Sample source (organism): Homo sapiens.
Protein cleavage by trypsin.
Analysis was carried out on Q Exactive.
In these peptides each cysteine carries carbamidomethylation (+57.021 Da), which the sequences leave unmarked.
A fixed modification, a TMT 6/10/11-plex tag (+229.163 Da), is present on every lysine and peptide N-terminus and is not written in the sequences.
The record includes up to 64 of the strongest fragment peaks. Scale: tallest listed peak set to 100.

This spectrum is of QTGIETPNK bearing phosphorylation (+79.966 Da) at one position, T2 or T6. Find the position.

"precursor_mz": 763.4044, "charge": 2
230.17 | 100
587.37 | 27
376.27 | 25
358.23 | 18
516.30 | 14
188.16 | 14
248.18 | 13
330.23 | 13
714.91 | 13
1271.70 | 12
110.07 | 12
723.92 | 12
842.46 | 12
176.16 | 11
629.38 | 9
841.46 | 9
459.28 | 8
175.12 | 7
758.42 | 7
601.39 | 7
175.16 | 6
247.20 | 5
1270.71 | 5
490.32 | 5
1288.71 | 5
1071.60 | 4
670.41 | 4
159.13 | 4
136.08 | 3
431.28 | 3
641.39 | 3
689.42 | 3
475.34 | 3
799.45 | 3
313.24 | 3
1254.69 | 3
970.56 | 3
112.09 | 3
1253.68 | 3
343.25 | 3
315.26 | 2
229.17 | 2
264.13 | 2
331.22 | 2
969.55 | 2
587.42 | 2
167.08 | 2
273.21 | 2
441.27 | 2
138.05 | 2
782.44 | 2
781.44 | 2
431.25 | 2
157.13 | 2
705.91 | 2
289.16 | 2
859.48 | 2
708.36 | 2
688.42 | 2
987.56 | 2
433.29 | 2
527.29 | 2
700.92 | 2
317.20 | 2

It is on T6, making the peptide QTGIET(ph)PNK. Agreement with b2 at 459.28, b3 at 516.30 and b4 at 629.38 is found for T6 but not for T2.

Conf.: 0.99
Ions assigned:
whole tag	230.17
a1	330.23
b1	358.23
y1	376.27
a2	431.28
b2-H2O	441.27
b2	459.28
y2	490.32
b3	516.30
y3	587.37
a4	601.39
b4	629.38
y4-H3PO4	670.41
b5	758.42
y5-H3PO4	799.45
b6-H3PO4	841.46
y7-H3PO4	969.55
y7-H3PO4 iso1	970.56